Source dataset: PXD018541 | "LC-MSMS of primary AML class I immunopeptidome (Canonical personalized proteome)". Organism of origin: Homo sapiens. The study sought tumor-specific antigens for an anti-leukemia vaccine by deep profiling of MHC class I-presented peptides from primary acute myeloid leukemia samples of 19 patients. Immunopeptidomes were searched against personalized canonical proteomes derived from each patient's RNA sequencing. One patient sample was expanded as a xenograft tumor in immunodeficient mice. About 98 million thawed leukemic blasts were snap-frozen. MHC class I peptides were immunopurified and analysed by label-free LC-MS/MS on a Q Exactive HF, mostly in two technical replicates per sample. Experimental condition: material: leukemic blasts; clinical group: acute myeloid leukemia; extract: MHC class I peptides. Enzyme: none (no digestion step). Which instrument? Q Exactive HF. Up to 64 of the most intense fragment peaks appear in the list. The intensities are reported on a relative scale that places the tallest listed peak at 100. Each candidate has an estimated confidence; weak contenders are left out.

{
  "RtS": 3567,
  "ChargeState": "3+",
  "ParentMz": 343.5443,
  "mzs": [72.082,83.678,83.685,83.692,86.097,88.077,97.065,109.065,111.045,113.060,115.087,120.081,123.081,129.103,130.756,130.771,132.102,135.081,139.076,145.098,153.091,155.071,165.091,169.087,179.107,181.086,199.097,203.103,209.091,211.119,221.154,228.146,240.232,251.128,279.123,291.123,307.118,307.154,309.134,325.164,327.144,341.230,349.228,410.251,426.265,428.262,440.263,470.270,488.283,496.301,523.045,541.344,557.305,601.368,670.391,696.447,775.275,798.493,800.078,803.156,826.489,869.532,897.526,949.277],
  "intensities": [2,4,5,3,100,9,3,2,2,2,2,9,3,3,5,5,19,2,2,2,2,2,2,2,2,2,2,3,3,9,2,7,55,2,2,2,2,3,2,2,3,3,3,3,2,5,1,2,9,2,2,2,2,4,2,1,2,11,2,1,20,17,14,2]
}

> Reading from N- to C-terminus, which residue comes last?
Residue: leucine or isoleucine (L/I).

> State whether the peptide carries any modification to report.
No, none.

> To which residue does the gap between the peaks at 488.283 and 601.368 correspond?
With a residue mass of 113.084, leucine or isoleucine (L/I) matches the gap of 113.085.

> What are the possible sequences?
1. ARISLREAL (0.99)

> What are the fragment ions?
m/z 86.097: imm(L/I)
m/z 132.102: y1
m/z 211.119: b2-NH3
m/z 228.146: b2
m/z 341.230: b3
m/z 349.228: b6 2+
m/z 410.251: b4-H2O
m/z 428.262: b4
m/z 440.263: b8-H2O 2+
m/z 470.270: y4-H2O
m/z 488.283: y4
m/z 541.344: b5
m/z 601.368: y5
m/z 670.391: y6-H2O
m/z 798.493: a7
m/z 826.489: b7
m/z 869.532: a8
m/z 897.526: b8

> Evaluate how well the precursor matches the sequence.
Calc. m/z 343.5452, error -2.7 ppm.